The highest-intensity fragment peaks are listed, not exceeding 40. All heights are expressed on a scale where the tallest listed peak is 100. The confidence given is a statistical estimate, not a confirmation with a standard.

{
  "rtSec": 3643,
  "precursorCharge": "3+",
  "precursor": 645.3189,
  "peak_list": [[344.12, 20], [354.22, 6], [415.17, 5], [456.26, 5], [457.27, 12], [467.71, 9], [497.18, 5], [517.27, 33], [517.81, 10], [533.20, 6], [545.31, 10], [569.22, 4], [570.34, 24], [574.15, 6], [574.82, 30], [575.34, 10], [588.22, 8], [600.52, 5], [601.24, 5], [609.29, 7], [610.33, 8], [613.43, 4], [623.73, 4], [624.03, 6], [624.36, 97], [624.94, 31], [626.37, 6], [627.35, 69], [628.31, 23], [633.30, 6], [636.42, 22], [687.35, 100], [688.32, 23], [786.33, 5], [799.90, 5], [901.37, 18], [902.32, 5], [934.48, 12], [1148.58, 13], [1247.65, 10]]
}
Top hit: [+304.2071]-LGSADADVDVPGGDADR (very likely)
Elemental formula: C73[13C]7H129N21[15N]2O32
Mass error: -0.0 ppm
Intensity explained: 60%
Bonds covered: 6 of 16
Source protein: Uncharacterized protein (KY5_5915, A0A291QHL0)
Residues: 81-97
Fragment assignments:
m/z 344.12: y3-NH3 or y7^2
m/z 457.27: b2-H2O
m/z 467.71: b7^2
m/z 517.27: b8^2
m/z 533.20: y5
m/z 545.31: b3-NH3
m/z 574.82: b9^2
m/z 624.36: b10^2
m/z 633.30: b4
m/z 687.35: y7
m/z 688.32: y7 M+1
m/z 786.33: y8
m/z 901.37: y9
m/z 902.32: y9 M+1
m/z 934.48: b7
m/z 1148.58: b9
m/z 1247.65: b10

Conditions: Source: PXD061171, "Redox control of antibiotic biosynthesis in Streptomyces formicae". Sample from Streptomyces formicae. Sample details: material: whole-cell biomass; medium: SFM agar; time: 5 days growth. Cleaved with trypsin. These are CID spectra acquired on Orbitrap Eclipse. Expect fragment mass errors of up to 0.5 m/z.